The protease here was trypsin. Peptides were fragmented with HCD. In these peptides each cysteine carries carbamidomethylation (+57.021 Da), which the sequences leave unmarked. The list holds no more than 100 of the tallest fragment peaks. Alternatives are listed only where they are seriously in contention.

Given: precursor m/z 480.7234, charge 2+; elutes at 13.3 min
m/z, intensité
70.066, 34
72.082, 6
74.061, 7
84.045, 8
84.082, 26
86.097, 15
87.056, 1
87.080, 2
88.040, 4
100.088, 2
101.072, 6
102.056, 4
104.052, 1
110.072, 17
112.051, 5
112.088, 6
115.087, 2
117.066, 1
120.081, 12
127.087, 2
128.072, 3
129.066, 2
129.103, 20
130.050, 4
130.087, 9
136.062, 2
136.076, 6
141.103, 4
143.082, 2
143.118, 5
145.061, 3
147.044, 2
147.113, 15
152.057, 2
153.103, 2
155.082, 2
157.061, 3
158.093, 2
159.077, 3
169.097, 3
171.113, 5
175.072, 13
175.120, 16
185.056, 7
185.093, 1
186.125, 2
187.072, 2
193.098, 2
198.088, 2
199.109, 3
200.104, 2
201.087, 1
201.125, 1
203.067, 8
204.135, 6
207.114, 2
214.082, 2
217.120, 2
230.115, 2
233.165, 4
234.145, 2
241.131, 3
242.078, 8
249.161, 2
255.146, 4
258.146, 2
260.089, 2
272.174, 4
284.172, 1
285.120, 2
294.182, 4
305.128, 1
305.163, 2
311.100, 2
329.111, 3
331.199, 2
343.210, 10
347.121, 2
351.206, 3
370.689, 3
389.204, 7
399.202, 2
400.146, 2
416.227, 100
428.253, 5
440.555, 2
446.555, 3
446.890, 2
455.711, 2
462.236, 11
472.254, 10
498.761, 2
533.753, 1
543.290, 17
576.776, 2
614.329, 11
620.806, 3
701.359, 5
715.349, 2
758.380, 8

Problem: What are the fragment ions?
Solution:
  175.120 y(1)
  272.174 y(2)
  343.210 y(3)
  472.254 y(4)
  543.290 y(5)
  614.329 y(6)
  701.359 y(7)
  758.380 y(8)
  203.067 b(2)
  260.089 b(3)
  347.121 b(4)
  158.093 y(1)-NH3
  255.146 y(2)-NH3
  370.689 y(8)-H2O++
  185.056 b(2)-H2O
  242.078 b(3)-H2O
  329.111 b(4)-H2O
  400.146 b(5)-H2O
  88.040 a(1)
  175.072 a(2)
  230.115 int(SAA)
  70.066 imm P
  84.045 imm E-H2O
  102.056 imm E
  112.088 imm R-NH3

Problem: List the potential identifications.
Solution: DSGSAAEAPR [confident]

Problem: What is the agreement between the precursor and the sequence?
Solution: The calculated m/z is 480.7227, so the error is +1.5 ppm.

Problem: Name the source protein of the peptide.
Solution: SR-related and CTD-associated factor 4 (SCAF4, O95104), residues 1138 to 1147.